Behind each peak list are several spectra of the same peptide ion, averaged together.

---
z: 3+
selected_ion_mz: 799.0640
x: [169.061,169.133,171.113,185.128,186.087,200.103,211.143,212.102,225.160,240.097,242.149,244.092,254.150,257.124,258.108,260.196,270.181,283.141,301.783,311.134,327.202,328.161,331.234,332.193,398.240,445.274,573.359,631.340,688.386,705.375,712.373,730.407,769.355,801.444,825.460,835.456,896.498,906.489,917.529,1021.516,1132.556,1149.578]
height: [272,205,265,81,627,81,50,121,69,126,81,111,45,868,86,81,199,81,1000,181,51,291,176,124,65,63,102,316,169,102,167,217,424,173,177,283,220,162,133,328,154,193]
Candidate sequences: {"GQAAPSFGGTTGTLQDAFDLEALK": 0.90}
PTMs: none; Elemental formula: C105H163N27O37; Calculated monoisotopic mass: 2394.1703 Da; Share of listed intensity explained: 50%; From protein: Aspartate-semialdehyde dehydrogenase (asd, P0A9Q9); Location: 41-64; Taxon: Escherichia coli; Stretches of unproven order: G1-Q2, P5-L14, L20-E21, L23-K24
Assigned peaks: {"y2": 260.196, "y3": 331.234, "y5": 573.359, "y6": 688.386, "y7": 835.456, "y8": 906.489, "y9": 1021.516, "y10": 1149.578, "b2": 186.087, "b3": 257.124, "b4": 328.161, "y10-NH3": 1132.556, "b2-NH3": 169.061, "b3-NH3": 240.097, "b4-NH3": 311.134, "internal AL": 185.128, "internal QA": 200.103, "internal LQ": 242.149, "internal QD": 244.092}

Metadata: The sample under study is from Escherichia coli. Fragmentation method: HCD.